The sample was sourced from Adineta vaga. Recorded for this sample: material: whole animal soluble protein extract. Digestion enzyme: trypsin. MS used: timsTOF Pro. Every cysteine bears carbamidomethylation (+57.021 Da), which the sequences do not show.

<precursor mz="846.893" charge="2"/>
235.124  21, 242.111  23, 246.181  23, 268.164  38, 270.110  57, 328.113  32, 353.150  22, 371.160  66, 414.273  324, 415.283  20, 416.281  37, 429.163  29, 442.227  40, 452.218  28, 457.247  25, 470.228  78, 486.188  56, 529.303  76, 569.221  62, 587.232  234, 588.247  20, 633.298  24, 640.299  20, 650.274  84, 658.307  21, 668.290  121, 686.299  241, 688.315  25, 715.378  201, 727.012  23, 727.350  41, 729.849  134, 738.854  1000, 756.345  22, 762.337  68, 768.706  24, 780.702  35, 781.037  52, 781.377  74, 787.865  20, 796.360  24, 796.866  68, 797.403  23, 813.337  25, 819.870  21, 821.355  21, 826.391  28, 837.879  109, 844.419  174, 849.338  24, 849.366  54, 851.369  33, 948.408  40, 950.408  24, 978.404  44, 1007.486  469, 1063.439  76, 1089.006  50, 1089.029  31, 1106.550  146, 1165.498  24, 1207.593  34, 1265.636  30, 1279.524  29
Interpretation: TDPDGTVYEWDPAVK (0.99)
Calculated mass: 1691.7679 Da; Residues whose order the peaks leave open: P3-D4, P12-A13, V14-K15
Annotated peaks:
246.181,y2
268.164,internal PAV
270.110,internal PDG
328.113,internal DPD
414.273,y4
429.163,b4
470.228,internal PDGTV
486.188,b5
529.303,y5
569.221,b6-H2O
587.232,b6
658.307,a7
668.290,b7-H2O
686.299,b7
715.378,y6
729.849,y13-H2O++
738.854,y13++
787.865,y14-NH3++
796.360,y14++
837.879,precursor-H2O++
844.419,y7
849.366,b8
950.408,a9
978.404,b9
1007.486,y8
1106.550,y9
1207.593,y10
1279.524,b11